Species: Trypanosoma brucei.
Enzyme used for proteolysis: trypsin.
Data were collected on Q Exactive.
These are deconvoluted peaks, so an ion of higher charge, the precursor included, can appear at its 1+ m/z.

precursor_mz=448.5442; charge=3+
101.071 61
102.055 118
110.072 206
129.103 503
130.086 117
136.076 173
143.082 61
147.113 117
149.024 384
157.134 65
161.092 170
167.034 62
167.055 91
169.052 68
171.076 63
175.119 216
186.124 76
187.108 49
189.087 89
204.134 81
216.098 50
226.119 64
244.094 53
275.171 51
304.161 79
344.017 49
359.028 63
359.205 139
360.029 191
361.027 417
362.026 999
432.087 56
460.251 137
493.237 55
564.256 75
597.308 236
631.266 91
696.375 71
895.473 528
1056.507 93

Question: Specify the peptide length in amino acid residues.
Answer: The peptide has 12 residues.

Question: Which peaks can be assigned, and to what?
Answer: 175.12 y1 +R | 359.21 y3 +PS | 460.25 y4 +T | 597.31 y5 +H | 696.38 y6 +V | 189.09 b2 +TS | 171.08 b2-H2O | 161.09 a2 | 102.06 imm(E) | 110.07 imm(H)

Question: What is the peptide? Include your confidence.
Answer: TSDTNEVHTPSR
Confidence in the match: secure, 99%

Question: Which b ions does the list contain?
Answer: b2.

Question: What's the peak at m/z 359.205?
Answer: The m/z 359.205 peak is y3, meaning the last 3 residues (PSR), charge 1+.

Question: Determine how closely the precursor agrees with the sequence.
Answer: Compared with the calculated m/z (448.5444), the error amounts to -0.4 ppm.